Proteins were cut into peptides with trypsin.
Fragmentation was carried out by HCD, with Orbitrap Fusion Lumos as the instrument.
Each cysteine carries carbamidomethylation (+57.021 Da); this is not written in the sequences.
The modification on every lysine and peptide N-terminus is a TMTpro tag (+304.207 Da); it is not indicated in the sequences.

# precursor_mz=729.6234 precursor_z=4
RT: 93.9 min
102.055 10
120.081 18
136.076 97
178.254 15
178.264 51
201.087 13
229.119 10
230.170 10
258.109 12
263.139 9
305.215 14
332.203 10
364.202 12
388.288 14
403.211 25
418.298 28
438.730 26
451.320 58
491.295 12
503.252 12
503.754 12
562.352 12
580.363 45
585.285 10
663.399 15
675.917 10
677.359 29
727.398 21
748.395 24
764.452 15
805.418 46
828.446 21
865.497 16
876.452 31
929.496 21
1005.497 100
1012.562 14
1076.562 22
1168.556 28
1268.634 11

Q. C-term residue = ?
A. Lysine, K.

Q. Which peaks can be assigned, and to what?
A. b7 at 1005.50, immonium Y at 136.08, y1 at 451.32, b5 at 805.42, y2 at 580.36, b6 at 876.45, b3 at 677.36, b8 at 1168.56, b4 at 748.40, y6 at 1076.56, y4 at 828.45, y5 at 929.50, y3 at 727.40, immonium F at 120.08, y5-CH4SO at 865.50, y3-CH4SO at 663.40, y4-CH4SO at 764.45, tag ion at 305.22, y6-CH4SO at 1012.56, int(EA) at 201.09, y3^2+ at 364.20, y2-H2O at 562.35, int(GEA) at 258.11, b1 at 491.30, y3-CH4SO^2+ at 332.20, immonium E at 102.06, int(VE) at 229.12, int(YV) at 263.14

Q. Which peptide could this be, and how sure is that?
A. WGEAGAEYVVESTGVFTTM(ox)EK - 99%

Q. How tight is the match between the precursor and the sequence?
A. Error +3.1 ppm vs. calculated m/z 729.6212.

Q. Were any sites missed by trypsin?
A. The peptide contains none.

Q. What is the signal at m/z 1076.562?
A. m/z 1076.562 corresponds to y6, i.e. the last 6 residues (FTTMEK), charge 1+.